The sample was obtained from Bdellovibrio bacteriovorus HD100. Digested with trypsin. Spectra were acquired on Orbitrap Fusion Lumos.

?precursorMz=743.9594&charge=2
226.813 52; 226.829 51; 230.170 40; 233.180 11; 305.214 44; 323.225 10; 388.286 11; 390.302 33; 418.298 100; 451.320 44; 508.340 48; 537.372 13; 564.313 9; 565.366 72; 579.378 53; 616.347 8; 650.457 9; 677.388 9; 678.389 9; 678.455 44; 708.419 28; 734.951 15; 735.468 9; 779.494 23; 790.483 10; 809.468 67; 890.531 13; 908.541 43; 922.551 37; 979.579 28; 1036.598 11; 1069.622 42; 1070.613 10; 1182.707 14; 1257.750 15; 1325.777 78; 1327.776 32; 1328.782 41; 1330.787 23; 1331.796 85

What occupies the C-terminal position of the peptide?
Lysine (K).

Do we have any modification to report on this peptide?
Yes. Modification(s): a TMTpro tag on the N-terminus and a TMTpro tag on K8.

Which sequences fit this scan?
[TMTpro]-LFLTEAGK[TMTpro], near certain, 99%

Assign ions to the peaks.
451.320 -> y1; 508.340 -> y2; 579.378 -> y3; 708.419 -> y4; 809.468 -> y5; 922.551 -> y6; 1069.622 -> y7; 418.298 -> b1; 565.366 -> b2; 678.455 -> b3; 779.494 -> b4; 908.541 -> b5; 979.579 -> b6; 1036.598 -> b7; 890.531 -> b5-H2O; 390.302 -> a1; 537.372 -> a2; 650.457 -> a3; 734.951 -> p-H2O^2+; 305.214 -> tag ion

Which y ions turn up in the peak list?
y1, y2, y3, y4, y5, y6 and y7.